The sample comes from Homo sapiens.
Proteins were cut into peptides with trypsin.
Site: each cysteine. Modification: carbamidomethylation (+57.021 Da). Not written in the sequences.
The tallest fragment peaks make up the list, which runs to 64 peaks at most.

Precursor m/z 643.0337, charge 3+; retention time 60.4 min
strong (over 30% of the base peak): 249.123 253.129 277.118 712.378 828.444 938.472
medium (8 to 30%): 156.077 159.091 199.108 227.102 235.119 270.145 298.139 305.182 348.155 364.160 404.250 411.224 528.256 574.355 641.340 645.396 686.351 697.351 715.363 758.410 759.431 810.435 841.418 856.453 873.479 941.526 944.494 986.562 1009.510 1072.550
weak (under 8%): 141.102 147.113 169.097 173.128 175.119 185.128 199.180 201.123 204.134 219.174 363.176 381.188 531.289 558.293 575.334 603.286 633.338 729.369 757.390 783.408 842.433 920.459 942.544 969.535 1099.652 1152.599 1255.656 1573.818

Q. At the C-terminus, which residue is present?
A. That is lysine (K).

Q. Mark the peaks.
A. 147.113 y1, 204.134 y2, 305.182 y3, 404.250 y4, 574.355 y6, 645.396 y7, 759.431 y8, 873.479 y9, 986.562 y10, 1099.652 y11, 715.363 b7, 828.444 b8, 941.526 b9, 856.453 y9-NH3, 969.535 y10-NH3, 199.108 b4-NH3^2, 697.351 b7-H2O, 810.435 b8-H2O, 633.338 b12-NH3^2

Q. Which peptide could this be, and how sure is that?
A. KEVGDVSILINNAGIVTGK [0.99]

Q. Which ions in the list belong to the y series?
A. y1, y2, y3, y4, y6, y7, y8, y9, y10 and y11.

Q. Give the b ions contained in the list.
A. b7, b8 and b9.

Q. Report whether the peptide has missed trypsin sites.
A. 1 found, after K1.